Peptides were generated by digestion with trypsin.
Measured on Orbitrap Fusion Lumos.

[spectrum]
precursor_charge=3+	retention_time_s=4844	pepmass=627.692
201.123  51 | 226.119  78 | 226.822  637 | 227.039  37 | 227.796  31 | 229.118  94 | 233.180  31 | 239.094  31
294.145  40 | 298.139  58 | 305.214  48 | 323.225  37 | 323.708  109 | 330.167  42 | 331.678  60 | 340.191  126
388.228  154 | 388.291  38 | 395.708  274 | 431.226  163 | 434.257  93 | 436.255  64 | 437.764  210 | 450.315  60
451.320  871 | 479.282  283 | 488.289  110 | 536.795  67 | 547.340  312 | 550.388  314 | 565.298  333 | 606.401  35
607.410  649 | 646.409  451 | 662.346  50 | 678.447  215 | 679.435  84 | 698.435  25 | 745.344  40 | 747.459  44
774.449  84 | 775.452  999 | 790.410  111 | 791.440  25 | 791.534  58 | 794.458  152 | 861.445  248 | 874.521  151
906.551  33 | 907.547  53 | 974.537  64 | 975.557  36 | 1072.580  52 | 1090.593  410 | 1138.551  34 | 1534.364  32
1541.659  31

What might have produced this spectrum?
[TMTpro]-MQ[Deamidated]PQAIIDEVK[TMTpro]
P(correct): 99%

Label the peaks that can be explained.
whole tag: 305.214
b_1: 436.255
y_1: 451.320
y_2: 550.388
b_2: 565.298
b_3: 662.346
y_3: 679.435
b_4: 790.410
y_4: 794.458
b_5: 861.445
y_5: 907.547
b_6: 974.537

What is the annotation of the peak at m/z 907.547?
The signal at m/z 907.547 corresponds to y_5, namely the last 5 residues (IDEVK), charge 1+.

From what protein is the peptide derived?
NADH-quinone oxidoreductase subunit F (nuoF, Q6MIR7), residues 37 to 47.

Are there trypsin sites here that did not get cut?
Missed sites: 0.